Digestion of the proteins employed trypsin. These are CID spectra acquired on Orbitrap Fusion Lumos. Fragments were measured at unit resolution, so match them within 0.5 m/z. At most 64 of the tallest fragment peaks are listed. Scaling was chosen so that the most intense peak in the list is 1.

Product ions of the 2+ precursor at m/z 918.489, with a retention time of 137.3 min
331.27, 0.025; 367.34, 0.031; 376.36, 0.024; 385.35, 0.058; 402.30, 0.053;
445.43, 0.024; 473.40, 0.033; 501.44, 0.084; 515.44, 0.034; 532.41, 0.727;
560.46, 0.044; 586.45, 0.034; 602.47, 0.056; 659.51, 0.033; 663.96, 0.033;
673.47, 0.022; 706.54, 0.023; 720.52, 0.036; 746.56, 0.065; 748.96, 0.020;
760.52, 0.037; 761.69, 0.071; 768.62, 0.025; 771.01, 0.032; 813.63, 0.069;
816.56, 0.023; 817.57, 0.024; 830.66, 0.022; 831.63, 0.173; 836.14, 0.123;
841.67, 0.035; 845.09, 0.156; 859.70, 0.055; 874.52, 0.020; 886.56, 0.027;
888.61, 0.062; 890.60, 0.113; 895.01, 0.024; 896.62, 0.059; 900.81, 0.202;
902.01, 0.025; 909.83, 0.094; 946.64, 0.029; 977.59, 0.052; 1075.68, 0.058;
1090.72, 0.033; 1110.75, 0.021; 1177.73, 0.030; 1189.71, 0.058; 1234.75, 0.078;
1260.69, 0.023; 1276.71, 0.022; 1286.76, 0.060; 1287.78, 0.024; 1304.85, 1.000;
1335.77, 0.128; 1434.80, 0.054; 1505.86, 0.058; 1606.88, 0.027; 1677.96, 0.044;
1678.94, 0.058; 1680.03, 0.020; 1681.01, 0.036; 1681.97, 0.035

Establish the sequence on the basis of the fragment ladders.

Precursor m/z 918.489, charge 2+, neutral mass 1834.963 Da.

Reading the y ions from the C-terminus, with water plus a proton (19.018) as the start:
y? 532.41: +513.39 = possibly K(+229.16) + R
y? 890.60: +358.19 = a gap of unknown composition
y? 977.59: +86.99 = S
y? 1090.72: +113.13 = L/I
y? 1177.73: +87.01 = S
y? 1234.75: +57.02 = G
y? 1335.77: +101.02 = T
y? 1434.80: +99.03 = V
y? 1505.86: +71.06 = A
From the final y ion to the whole peptide (MH+): 330.11 = T with the terminal +229.16

b ions in order from the N-terminus, measured from a proton (1.007):
b1 331.27: +330.26 = T with the terminal +229.16
b2 402.30: +71.03 = A
b3 501.44: +99.14 = V
b4 602.47: +101.03 = T
b5 659.51: +57.04 = G
b6 746.56: +87.05 = S
b7 859.70: +113.14 = L/I
b8 946.64: +86.94 = S
b9 1075.68: +129.04 = E
b10 1189.71: +114.03 = N
b11 1304.85: +115.14 = D
From the final b ion to the full peptide (MH+, water subtracted): 513.11 = possibly K(+229.16) + R

So far the sequence reads (tmt)-TAVTGSLSEND[gap 513.39], with masses in place of the unread parts. L stands for leucine or isoleucine, which have the same mass.

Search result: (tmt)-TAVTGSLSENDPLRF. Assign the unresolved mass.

513.39 = PLRF (calculated 513.306)
Peptide mass: 1834.963 Da (calculated).

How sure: firm, 99%
Annotation: 1304.85 (b11); 532.41 (y4); 831.63 (a7); 1335.77 (y12); 836.14 (b14++); 890.60 (y7); 909.83 (prec-H2O++); 501.44 (b3); 1234.75 (y11); 746.56 (b6); 1286.76 (b11-H2O); 385.35 (b2-NH3); 1189.71 (b10); 1075.68 (b9); 1505.86 (y14); 602.47 (b4); 859.70 (b7); 1434.80 (y13); 402.30 (b2); 977.59 (y8); 841.67 (b7-H2O); 515.44 (y4-NH3); 473.40 (a3); 659.51 (b5); 1090.72 (y9); 1177.73 (y10); 946.64 (b8); 331.27 (b1); 1276.71 (a11)